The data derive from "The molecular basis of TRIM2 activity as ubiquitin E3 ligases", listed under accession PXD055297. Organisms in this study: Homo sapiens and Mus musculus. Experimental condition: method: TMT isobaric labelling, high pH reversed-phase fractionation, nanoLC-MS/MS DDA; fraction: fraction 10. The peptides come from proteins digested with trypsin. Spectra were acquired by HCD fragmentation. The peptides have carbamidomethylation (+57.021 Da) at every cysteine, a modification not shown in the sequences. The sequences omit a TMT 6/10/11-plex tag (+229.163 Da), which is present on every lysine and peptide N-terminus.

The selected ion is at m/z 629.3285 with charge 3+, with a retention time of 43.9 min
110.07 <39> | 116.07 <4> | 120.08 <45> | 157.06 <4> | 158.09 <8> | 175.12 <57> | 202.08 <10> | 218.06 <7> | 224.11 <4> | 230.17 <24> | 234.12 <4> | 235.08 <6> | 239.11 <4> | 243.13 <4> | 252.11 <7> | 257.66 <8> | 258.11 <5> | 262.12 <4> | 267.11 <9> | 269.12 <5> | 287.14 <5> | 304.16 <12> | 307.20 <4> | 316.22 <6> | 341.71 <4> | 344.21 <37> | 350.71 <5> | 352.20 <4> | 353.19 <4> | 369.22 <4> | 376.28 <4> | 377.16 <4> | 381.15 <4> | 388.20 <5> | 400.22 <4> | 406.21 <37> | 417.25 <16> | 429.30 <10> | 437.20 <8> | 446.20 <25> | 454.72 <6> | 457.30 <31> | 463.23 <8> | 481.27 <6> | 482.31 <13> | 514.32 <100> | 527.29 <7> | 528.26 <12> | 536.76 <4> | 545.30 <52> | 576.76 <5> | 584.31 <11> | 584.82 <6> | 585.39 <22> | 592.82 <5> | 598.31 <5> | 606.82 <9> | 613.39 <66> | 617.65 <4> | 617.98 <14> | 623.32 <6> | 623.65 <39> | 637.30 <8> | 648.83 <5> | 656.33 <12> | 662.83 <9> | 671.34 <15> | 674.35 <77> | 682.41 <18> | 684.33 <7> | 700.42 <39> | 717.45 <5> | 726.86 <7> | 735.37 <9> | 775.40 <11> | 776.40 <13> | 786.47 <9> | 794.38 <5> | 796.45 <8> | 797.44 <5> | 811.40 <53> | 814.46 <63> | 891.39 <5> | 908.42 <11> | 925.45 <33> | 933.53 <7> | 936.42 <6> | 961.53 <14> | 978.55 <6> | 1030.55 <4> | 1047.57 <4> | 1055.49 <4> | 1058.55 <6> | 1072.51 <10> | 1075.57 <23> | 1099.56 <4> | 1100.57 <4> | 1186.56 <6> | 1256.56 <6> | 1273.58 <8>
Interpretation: NLGVSNFNHEQLER
Probability: 0.65
Other contenders: NIGVSNFNHEQLER [0.30]
Peak assignments (first sequence): 110.07 -> H immonium | 120.08 -> F immonium | 158.09 -> y1-NH3 | 175.12 -> y1 | 202.08 -> internal SN | 224.11 -> internal NH-CO | 230.17 -> tag ion | 234.12 -> internal NF-CO | 239.11 -> internal HE-CO | 243.13 -> internal LE | 252.11 -> internal NH | 258.11 -> internal EQ | 262.12 -> internal NF | 267.11 -> internal HE | 287.14 -> y2-NH3 | 304.16 -> y2 | 316.22 -> a1 | 344.21 -> b1 | 381.15 -> internal NHE | 400.22 -> y3-NH3 | 406.21 -> y6(2+) | 417.25 -> y3 | 429.30 -> a2 | 454.72 -> y7-NH3(2+) | 457.30 -> b2 | 463.23 -> y7(2+) | 514.32 -> b3 | 527.29 -> y4-H2O | 536.76 -> y8(2+) | 545.30 -> y4 | 585.39 -> a4 | 598.31 -> b9-NH3(2+) | 606.82 -> b9(2+) | 613.39 -> b4 | 623.32 -> prec-H2O(3+) | 623.65 -> prec-NH3(3+) | 637.30 -> y10(2+) | 656.33 -> y5-H2O | 662.83 -> b10-NH3(2+) | 671.34 -> b10(2+) | 674.35 -> y5 | 682.41 -> b5-H2O | 700.42 -> b5 | 726.86 -> b11-NH3(2+) | 735.37 -> b11(2+) | 786.47 -> a6 | 794.38 -> y6-NH3 | 796.45 -> b6-H2O | 797.44 -> b6-NH3 | 811.40 -> y6 | 814.46 -> b6 | 908.42 -> y7-NH3 | 925.45 -> y7 | 933.53 -> a7 | 961.53 -> b7 | 1047.57 -> a8 | 1055.49 -> y8-NH3 | 1058.55 -> b8-NH3 | 1072.51 -> y8 | 1075.57 -> b8 | 1186.56 -> y9 | 1256.56 -> y10-NH3 | 1273.58 -> y10